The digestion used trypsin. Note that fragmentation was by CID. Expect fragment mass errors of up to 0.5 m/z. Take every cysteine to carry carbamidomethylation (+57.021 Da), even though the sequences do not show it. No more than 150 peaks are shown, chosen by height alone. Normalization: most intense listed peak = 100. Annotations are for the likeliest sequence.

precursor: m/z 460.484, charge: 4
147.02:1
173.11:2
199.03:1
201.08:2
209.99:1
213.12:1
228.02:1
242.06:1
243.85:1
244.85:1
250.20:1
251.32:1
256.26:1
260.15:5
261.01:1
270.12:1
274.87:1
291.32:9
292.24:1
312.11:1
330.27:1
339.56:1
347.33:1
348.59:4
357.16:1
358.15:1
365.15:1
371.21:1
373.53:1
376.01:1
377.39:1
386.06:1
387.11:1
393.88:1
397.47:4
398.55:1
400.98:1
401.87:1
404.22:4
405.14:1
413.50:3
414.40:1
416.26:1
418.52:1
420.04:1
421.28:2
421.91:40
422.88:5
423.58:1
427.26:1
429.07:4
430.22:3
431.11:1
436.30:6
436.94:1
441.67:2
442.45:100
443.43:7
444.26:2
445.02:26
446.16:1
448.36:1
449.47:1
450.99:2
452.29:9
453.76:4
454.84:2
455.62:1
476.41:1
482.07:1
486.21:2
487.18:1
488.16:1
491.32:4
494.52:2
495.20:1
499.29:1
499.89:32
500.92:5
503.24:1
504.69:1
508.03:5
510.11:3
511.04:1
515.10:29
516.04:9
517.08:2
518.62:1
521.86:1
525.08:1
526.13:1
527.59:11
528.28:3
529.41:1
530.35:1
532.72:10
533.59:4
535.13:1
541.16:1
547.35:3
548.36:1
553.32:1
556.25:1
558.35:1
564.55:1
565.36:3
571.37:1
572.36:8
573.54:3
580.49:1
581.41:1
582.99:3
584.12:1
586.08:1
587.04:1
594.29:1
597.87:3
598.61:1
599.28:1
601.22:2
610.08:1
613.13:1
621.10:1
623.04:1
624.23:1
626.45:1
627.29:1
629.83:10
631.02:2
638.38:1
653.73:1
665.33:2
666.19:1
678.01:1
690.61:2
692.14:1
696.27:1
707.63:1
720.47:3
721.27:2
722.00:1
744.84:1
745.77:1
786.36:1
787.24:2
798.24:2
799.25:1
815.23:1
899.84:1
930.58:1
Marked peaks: 260.15 y2 +LK | 291.32 y5^2 +ALH | 442.45 y11^3 | 720.47 y12^2 +D | 515.10 b4 | 572.36 b9^2 | 629.83 b10^2 +D | 527.59 b13^3 +ALH | 516.04 b4 13C
Peptide: RGWDVREDEDALHLK, 99%
Mods: none
Chemical formula: C79H123N25O26
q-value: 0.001
Measured neutral mass: 1837.907 Da